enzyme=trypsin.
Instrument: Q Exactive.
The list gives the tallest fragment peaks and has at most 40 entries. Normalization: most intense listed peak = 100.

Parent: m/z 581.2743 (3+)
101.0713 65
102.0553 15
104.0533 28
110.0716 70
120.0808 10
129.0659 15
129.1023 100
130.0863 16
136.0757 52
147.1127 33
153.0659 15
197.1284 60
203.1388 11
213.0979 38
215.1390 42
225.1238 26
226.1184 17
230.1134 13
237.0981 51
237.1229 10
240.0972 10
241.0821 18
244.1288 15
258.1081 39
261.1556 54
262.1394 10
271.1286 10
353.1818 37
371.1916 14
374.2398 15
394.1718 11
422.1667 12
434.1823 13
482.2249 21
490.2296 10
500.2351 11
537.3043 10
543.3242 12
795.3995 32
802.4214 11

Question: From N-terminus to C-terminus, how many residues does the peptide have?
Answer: Residue count: 15.

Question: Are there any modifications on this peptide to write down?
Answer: No modification to report.

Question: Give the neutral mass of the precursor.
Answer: Result 1740.801 Da; calc: (m/z − 1.00728) × 3.

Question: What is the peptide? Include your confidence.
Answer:
- ELQEMSTQGSNYINK (confidence 0.98)

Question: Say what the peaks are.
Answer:
147.1127	y1+
261.1556	y2+
374.2398	y3+
537.3043	y4+
795.3995	y7+
371.1916	b3+
500.2351	b4+
129.1023	y1-H2O+
130.0863	y1-NH3+
244.1288	y2-NH3+
225.1238	b2-H2O+
353.1818	b3-H2O+
482.2249	b4-H2O+
102.0553	a1+
215.1390	a2+
422.1667	internal GSNY
101.0713	immonium Q
104.0533	immonium M
136.0757	immonium Y

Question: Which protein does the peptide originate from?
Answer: Clusterin (CLU, Q29482), residues 29 to 43.

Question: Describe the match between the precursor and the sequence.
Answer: The computed m/z is 581.2736; the error is therefore +1.3 ppm.